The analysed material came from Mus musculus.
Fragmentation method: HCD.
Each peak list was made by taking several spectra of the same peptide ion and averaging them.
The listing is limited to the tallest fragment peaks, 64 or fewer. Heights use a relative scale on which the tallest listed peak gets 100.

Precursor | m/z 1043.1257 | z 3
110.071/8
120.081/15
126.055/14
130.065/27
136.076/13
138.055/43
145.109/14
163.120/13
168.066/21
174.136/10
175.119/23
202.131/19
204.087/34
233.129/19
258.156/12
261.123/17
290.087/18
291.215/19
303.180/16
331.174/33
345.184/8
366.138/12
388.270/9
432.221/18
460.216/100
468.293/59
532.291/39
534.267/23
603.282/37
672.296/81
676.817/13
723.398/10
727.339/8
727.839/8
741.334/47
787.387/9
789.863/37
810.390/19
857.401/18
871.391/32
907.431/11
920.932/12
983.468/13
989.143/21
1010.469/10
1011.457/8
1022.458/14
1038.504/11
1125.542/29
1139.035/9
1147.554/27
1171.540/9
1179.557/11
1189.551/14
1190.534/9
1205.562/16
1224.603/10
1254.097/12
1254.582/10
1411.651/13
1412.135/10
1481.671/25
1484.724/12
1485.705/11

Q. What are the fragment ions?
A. 120.081 imm(F), 136.076 imm(Y), 145.109 whole tag, 174.136 a1, 175.119 y1, 202.131 b1, 233.129 internal PY-CO, 258.156 y2-CH4SO, 261.123 internal PY, 303.180 a2, 331.174 b2, 432.221 a3, 460.216 b3, 468.293 y4-CH4SO, 532.291 y4, 534.267 internal DVRY, 603.282 b9²⁺, 672.296 b5, 676.817 b10²⁺, 741.334 b11²⁺, 787.387 y6-H3PO4, 789.863 b12²⁺, 871.391 b13²⁺, 920.932 b14²⁺, 1010.469 prec-H3PO4³⁺, 1022.458 y8-CH4SO, 1179.557 y19-H3PO4²⁺, 1189.551 y10-H3PO4, 1205.562 b9, 1481.671 b11

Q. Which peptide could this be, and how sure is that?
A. {"[+144.1021]-GEEPDVRYDFEPYVSNNSWS[+79.9663]PIM[+15.9949]R": 0.95}

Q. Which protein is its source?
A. Rho GTPase-activating protein 45 (Arhgap45, Q3TBD2), residues 549 to 572.

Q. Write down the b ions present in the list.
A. b1, b2, b3, b5, b9, b10, b11, b12, b13 and b14.

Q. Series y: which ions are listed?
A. y1 and y4.

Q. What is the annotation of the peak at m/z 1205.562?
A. Ion: b9. m/z: 1205.562. Corresponds to the first 9 residues (GEEPDVRYD), charge 1+.